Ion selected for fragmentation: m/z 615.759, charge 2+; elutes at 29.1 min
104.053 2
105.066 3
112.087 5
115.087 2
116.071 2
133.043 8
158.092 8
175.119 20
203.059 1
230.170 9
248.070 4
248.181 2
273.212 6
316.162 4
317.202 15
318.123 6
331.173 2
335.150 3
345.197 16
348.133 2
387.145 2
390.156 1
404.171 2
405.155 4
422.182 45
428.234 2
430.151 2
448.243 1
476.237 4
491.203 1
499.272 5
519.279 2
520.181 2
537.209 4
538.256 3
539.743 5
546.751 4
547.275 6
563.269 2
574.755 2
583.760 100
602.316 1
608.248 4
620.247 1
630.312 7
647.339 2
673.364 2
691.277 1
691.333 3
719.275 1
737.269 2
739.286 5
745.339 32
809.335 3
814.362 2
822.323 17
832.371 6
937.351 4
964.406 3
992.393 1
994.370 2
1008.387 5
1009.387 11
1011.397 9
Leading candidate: [+229.1629]-DMAM[+15.9949]DSC[+57.0215]R - 70%; [+229.1629]-DM[+15.9949]AMDSC[+57.0215]R - 30%
Protein: Multifunctional procollagen lysine hydroxylase and glycosyltransferase LH3 (Plod3, Q9R0E1)
Peak labels (first sequence): 583.760 (precursor-CH4SO++) | 422.182 (y3) | 745.339 (b5-CH4SO) | 175.119 (y1) | 822.323 (y7-CH4SO) | 345.197 (b1) | 317.202 (a1) | 230.170 (cleaved tag) | 133.043 (C(cam) immonium) | 158.092 (y1-NH3) | 630.312 (b4-CH4SO) | 318.123 (y2-NH3) | 547.275 (b3) | 832.371 (b6-CH4SO) | 112.087 (R-NH3 immonium) | 476.237 (b2) | 405.155 (y3-NH3) | 537.209 (y4) | 335.150 (y2) | 809.335 (b5) | 104.053 (M immonium) | 737.269 (y6-H2O) | 519.279 (a3) | 520.181 (y4-NH3) | 404.171 (y3-H2O) | 620.247 (y5-CH4SO) | 448.243 (a2)

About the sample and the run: Sample origin: Mus musculus. Sample details: material: primary lung fibroblasts; tmt channels: control, hypoosmotic, hyperosmotic, low temperature, high temperature (duplicates) mixed in one run. The proteins underwent trypsin digestion. Spectra were acquired by HCD fragmentation; the instrument was Q Exactive.